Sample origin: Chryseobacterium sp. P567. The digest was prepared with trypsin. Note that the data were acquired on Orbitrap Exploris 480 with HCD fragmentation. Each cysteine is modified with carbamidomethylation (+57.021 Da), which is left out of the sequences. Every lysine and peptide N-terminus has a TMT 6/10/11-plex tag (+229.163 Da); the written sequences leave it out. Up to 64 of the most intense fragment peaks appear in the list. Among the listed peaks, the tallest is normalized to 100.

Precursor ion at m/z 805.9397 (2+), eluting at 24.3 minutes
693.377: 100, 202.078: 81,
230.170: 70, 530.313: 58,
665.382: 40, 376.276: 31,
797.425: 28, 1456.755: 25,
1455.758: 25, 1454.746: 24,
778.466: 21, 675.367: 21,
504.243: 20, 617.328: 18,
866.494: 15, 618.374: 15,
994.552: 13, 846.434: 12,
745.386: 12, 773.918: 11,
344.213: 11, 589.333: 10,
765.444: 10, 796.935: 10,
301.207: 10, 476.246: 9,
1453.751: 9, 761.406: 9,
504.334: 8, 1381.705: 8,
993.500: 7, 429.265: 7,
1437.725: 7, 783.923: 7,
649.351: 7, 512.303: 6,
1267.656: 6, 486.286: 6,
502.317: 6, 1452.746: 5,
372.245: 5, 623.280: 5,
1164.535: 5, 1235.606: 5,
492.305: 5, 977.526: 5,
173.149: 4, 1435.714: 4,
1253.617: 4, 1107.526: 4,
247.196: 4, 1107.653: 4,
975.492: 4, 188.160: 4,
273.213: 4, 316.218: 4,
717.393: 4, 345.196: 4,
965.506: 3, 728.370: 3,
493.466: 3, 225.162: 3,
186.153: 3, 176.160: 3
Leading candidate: NCIQTFNQK
Confidence in the match: confident, 99%
Competing matches: none found
Formula: C64[13C]8H117N17[15N]2O20S
Calculated monoisotopic mass: 1609.8652 Da
Precursor mass error: -0.2 ppm
Explained intensity: 37%
Bond coverage: 8 of 8
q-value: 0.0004
Specificity: one end was not made by the enzyme
Annotation:
693.377: 100 "?", 202.078: 81 "?",
230.170: 70 "intact tag", 530.313: 58 "?",
665.382: 40 "?", 376.276: 31 "y1",
797.425: 28 "prec-NH3 2+", 1456.755: 25 "?",
1455.758: 25 "?", 1454.746: 24 "?",
778.466: 21 "?", 675.367: 21 "?",
504.243: 20 "b2", 617.328: 18 "b3",
866.494: 15 "y5", 618.374: 15 "y3",
994.552: 13 "y6", 846.434: 12 "b5",
745.386: 12 "b4", 773.918: 11 "?",
344.213: 11 "b1", 589.333: 10 "a3",
765.444: 10 "y4", 796.935: 10 "prec-H2O 2+",
301.207: 10 "?", 476.246: 9 "a2",
1453.751: 9 "?", 761.406: 9 "?",
504.334: 8 "y2", 1381.705: 8 "?",
993.500: 7 "b6", 429.265: 7 "?",
1437.725: 7 "?", 783.923: 7 "?",
649.351: 7 "?", 512.303: 6 "?",
1267.656: 6 "y8", 486.286: 6 "?",
502.317: 6 "?", 1452.746: 5 "?",
372.245: 5 "?", 623.280: 5 "?",
1164.535: 5 "?", 1235.606: 5 "b8",
492.305: 5 "?", 977.526: 5 "y6-NH3",
173.149: 4 "?", 1435.714: 4 "?",
1253.617: 4 "?", 1107.526: 4 "?",
247.196: 4 "?", 1107.653: 4 "?",
975.492: 4 "b6-H2O", 188.160: 4 "?",
273.213: 4 "?", 316.218: 4 "a1",
717.393: 4 "a4", 345.196: 4 "?",
965.506: 3 "a6", 728.370: 3 "?",
493.466: 3 "?", 225.162: 3 "?",
186.153: 3 "?", 176.160: 3 "?"